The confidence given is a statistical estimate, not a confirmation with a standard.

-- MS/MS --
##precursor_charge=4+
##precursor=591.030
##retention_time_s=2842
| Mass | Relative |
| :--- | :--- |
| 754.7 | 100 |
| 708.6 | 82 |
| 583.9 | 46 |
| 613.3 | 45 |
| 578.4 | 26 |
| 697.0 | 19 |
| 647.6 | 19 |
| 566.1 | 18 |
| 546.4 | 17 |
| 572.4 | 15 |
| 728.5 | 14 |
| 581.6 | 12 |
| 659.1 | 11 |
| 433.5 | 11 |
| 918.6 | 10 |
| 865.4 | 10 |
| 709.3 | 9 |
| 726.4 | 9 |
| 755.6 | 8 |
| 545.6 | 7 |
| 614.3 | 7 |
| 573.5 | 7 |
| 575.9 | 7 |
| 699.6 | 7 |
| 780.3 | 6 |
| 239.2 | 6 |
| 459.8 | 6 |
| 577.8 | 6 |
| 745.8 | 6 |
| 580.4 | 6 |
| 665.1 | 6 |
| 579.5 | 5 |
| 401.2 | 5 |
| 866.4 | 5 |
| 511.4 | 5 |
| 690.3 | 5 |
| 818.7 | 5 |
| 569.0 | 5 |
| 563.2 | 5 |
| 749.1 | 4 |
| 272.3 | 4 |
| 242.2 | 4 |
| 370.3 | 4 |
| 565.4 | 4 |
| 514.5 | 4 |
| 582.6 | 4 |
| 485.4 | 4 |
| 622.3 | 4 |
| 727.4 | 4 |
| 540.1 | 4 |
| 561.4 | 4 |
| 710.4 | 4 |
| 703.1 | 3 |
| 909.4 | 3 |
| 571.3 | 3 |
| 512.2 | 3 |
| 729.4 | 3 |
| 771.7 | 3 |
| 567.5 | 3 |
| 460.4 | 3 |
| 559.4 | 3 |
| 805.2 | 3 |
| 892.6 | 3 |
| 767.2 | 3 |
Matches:
* THMQDLKDVTNNVHYENFR (near certain, 99%)
Mods: none; Elemental formula: C101H153N31O33S; Explained intensity: 60%; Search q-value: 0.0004; Order not shown by the fragments: T1-H2, Q4-D5, T10-V13, E16-R19
Assigned peaks: 239.2 [b2], 370.3 [b3], 433.5 [y6(2+)], 546.4 [y13(3+)], 565.4 [y4], 583.9 [y14(3+)], 613.3 [b5], 614.3 [b5+i], 647.6 [y10(2+)], 697.0 [y11(2+)], 708.6 [y17(3+)], 709.3 [b6-17], 726.4 [b6], 727.4 [b6+i], 728.5 [y5], 729.4 [y5+i], 754.7 [y12(2+)], 865.4 [y6], 866.4 [y6+i]

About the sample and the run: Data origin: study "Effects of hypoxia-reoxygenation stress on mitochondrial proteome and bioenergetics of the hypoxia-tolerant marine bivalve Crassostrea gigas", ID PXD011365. The biological source of the sample is Magallana gigas. Sample conditions: material: gill mitochondria. Protease used: trypsin. Ions fragmented via CID. Fragment tolerance: 0.5 m/z.